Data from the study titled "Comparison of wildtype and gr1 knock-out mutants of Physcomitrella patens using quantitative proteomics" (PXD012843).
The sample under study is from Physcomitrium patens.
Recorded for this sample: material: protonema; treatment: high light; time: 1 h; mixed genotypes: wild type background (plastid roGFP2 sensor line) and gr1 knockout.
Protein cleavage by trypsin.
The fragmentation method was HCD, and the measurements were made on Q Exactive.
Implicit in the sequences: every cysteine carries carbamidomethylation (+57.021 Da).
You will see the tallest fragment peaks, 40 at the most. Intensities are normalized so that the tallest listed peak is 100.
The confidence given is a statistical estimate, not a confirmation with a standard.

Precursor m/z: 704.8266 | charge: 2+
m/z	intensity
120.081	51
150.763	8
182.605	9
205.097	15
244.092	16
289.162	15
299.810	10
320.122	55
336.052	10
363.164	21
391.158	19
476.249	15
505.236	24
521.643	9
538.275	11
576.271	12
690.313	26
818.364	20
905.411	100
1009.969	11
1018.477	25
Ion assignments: y8 = 905.411, b3 = 320.122, imm. F = 120.081, y6 = 690.313, y9 = 1018.477, y4 = 505.236, a4 = 363.164, y7 = 818.364, b4 = 391.158, int. EN = 244.092, b2 = 205.097, y2 = 289.162, y5 = 576.271
Assignment: FGDALSQNASENR
Assignment confidence: near certain
Also possible: none close
PTMs: none; Elemental formula: C57H89N19O23; Theoretical neutral mass: 1407.6379 Da; Precursor mass error: +0.6 ppm; Bond coverage: 9 of 12; Protein: Eukaryotic translation initiation factor 3 subunit G (LOC112286239, A9SGZ9); Protein positions: 79-91; Order taken from the database: F1-G2, S10-E11, N12-R13